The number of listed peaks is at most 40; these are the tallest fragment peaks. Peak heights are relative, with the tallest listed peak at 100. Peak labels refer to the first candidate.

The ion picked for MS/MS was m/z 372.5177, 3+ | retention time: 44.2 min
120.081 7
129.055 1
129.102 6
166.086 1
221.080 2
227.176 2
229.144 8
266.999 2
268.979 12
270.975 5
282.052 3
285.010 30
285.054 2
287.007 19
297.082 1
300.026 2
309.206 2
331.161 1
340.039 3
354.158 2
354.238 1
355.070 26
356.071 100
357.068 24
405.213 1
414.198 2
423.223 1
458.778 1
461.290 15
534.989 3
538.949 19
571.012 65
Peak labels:
y1	166.086
y3	423.223
b3	331.161
y3-H2O	405.213
b4-H2O	414.198
F immonium	120.081
Plausible peptides:
1. KSDTNFKEF (confidence 90%)
Formula: C50H74N12O17
Monoisotopic mass: 1114.5295 Da
Mass error: +1.6 ppm
Matched intensity: 4%
Bond coverage: 3 of 8
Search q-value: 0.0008
Species: Homo sapiens
Residues the ladder does not order: K1-D3, T4-F6, K7-E8

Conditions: The sample was obtained from Homo sapiens. Sample details: material: primary tumor tissue (colon); clinical group: colorectal adenocarcinoma; extract: HLA class I peptides (W6/32 immunoprecipitation). Enzyme field: none; sample not digested. Note that the instrument was Orbitrap Ascend.